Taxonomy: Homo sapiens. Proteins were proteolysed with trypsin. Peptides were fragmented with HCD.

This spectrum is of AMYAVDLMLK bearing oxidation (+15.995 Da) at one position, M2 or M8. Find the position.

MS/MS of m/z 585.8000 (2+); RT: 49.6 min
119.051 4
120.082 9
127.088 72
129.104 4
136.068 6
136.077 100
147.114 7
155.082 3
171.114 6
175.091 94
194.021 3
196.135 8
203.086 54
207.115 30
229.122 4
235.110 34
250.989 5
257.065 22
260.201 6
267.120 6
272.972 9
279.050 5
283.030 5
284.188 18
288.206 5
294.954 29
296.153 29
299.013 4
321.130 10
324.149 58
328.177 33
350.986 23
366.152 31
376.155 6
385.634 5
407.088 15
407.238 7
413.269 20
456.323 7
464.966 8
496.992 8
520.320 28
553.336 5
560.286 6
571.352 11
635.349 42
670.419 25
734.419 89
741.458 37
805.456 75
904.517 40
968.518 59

Putting the modification on M8 matches y6 at 734.419, y7 at 805.456 and y8 at 968.518; putting it on M2 does not. M8 bears the modification, and the peptide is AMYAVDLM[Oxidation]LK.

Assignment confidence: very likely, 90%
Assigned peaks:
129.104  y1-H2O
136.077  Y immonium
147.114  y1
171.114  internal AV
175.091  a2
203.086  b2
207.115  internal YA-CO
229.122  internal DL
235.110  internal YA
260.201  y2
366.152  b3
376.155  internal DLM[Oxidation]
407.238  y3
456.323  y4-CH4SO
520.320  y4
571.352  y5-CH4SO
635.349  y5
670.419  y6-CH4SO
734.419  y6
741.458  y7-CH4SO
805.456  y7
904.517  y8-CH4SO
968.518  y8